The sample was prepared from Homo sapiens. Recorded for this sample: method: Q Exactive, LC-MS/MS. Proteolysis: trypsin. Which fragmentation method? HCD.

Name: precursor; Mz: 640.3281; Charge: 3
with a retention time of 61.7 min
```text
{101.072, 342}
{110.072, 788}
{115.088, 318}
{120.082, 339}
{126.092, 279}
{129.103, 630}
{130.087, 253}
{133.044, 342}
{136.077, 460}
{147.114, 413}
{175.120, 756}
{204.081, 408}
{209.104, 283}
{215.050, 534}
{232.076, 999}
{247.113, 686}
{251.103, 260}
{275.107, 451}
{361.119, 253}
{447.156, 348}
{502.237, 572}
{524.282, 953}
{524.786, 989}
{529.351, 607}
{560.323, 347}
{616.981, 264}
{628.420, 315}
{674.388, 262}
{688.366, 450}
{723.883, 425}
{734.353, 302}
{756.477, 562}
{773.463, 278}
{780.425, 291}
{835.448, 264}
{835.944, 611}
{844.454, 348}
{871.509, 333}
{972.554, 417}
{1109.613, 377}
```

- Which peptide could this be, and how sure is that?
  AC(cam)QLAHQ(deam)HTDQVIQLR - secure

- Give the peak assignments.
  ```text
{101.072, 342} [Imm-Q]
{110.072, 788} [Imm-H]
{115.088, 318} [?]
{120.082, 339} [?]
{126.092, 279} [?]
{129.103, 630} [?]
{130.087, 253} [?]
{133.044, 342} [Imm-C(cam)]
{136.077, 460} [?]
{147.114, 413} [?]
{175.120, 756} [y1]
{204.081, 408} [a2]
{209.104, 283} [AH internal]
{215.050, 534} [?]
{232.076, 999} [b2]
{247.113, 686} [?]
{251.103, 260} [?]
{275.107, 451} [?]
{361.119, 253} [?]
{447.156, 348} [?]
{502.237, 572} [?]
{524.282, 953} [?]
{524.786, 989} [?]
{529.351, 607} [y4]
{560.323, 347} [?]
{616.981, 264} [?]
{628.420, 315} [y5]
{674.388, 262} [?]
{688.366, 450} [y11++]
{723.883, 425} [y12++]
{734.353, 302} [?]
{756.477, 562} [y6]
{773.463, 278} [?]
{780.425, 291} [y13++]
{835.448, 264} [y14-H2O++]
{835.944, 611} [y14-NH3++]
{844.454, 348} [y14++]
{871.509, 333} [y7]
{972.554, 417} [y8]
{1109.613, 377} [y9]
```